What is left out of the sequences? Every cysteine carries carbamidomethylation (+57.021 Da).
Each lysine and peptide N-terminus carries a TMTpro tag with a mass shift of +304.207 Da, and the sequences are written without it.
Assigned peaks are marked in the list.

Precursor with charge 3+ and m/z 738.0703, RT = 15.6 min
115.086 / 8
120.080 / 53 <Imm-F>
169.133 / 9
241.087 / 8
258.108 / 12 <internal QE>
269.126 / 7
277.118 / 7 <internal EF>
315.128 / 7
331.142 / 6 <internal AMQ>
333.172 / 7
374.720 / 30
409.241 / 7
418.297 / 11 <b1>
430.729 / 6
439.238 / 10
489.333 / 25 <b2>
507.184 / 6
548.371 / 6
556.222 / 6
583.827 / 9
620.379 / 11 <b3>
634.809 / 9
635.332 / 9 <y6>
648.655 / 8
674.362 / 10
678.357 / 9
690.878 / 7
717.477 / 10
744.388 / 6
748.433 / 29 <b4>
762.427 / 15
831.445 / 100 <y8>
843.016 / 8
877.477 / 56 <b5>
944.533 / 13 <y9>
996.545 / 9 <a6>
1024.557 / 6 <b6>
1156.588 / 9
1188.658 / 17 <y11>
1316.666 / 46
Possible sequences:
1. LAMQEFMILPVGAANFR 99%
Mods: only the fixed ones | Elemental formula: C95[13C]7H163N23[15N]2O25S2 | Theoretical neutral mass: 2211.1869 Da | Mass error: +1.0 ppm | Bonds covered: 9 of 16 | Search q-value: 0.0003 | Protein's organism: Homo sapiens

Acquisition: The material is from Homo sapiens. Conditions of this sample: run type: fraction series; material: spinal cord tissue; extract: high-pH reversed-phase peptide fraction; fraction: 62. Digestion enzyme: trypsin. Fragmentation was carried out by HCD, with Orbitrap Astral as the instrument.